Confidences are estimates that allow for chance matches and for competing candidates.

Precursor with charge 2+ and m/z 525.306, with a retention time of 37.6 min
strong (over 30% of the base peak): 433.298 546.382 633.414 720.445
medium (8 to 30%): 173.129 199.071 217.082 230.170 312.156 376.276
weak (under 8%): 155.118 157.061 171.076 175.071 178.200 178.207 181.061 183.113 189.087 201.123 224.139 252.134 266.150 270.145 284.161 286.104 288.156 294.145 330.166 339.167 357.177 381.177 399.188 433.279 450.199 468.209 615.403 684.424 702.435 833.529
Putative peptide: ESLSSIGK[TMT6plex]
ID confidence: almost certain, 99%
Competing matches: -
Modified residues: a TMT 6/10/11-plex tag on K8; Molecular formula: C42[13C]4H81N10[15N]O16; Calculated monoisotopic mass: 1048.5967 Da; Explained intensity: 86%; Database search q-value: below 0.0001; Protein: Protein FAM136A (Fam136a, Q9CR98); Species: Mus musculus; Observed mass: 1048.597 Da; Residues the ladder does not order: E1-S2
Annotated peaks:
  376.276 y1
  433.298 y2
  546.382 y3
  633.414 y4
  720.445 y5
  833.529 y6
  217.082 b2
  330.166 b3
  615.403 y4-H2O
  702.435 y5-H2O
  199.071 b2-H2O
  312.156 b3-H2O
  399.188 b4-H2O
  189.087 a2
  157.061 int. SS-H2O
  173.129 int. SL-CO
  175.071 int. SS
  183.113 int. SL-H2O
  201.123 int. SL
  270.145 int. SLS-H2O
  288.156 int. SLS
  230.170 tag ion

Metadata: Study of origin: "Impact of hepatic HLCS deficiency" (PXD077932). The sample was sourced from Mus musculus. Recorded for this sample: run type: fraction series; material: liver; genotype: Hlcs floxed; time: 24 h fasted; tmt mix: eGFP-injected control and iCre-injected Hlcs liver knockout; fraction: 22. The proteins had been digested by trypsin. Tandem mass spectra were obtained on Orbitrap Fusion Lumos by means of HCD fragmentation.